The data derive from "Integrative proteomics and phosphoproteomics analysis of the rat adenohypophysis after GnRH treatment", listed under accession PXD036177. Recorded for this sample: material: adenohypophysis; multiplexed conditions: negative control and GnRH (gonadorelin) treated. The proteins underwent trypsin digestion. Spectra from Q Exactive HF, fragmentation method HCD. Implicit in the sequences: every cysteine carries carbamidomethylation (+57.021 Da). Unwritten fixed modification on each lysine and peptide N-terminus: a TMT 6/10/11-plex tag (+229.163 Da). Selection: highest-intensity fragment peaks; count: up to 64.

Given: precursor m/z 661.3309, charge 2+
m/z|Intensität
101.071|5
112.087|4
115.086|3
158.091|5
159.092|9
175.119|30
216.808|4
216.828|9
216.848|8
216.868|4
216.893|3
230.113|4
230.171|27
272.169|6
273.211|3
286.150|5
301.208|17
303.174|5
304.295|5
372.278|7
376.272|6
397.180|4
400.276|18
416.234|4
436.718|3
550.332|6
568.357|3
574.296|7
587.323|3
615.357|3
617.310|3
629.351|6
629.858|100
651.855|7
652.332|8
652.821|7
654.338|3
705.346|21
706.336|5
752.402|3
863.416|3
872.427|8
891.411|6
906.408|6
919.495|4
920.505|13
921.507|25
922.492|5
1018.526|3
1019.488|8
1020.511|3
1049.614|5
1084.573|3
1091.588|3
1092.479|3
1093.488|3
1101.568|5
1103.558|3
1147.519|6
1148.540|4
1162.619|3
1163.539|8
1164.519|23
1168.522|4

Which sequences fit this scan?
GESAMWQQR
Estimated probability: 0.99

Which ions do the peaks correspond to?
101.07 immonium Q, 112.09 immonium R-NH3, 158.09 y1-NH3, 159.09 immonium W, 175.12 y1, 286.15 y2-NH3, 303.17 y2, 416.23 b2, 574.30 b4, 617.31 y4, 652.33 precursor-H2O 2+, 652.82 precursor-NH3 2+, 705.35 b5, 863.42 a6, 891.41 b6, 906.41 y7, 1019.49 b7, 1147.52 b8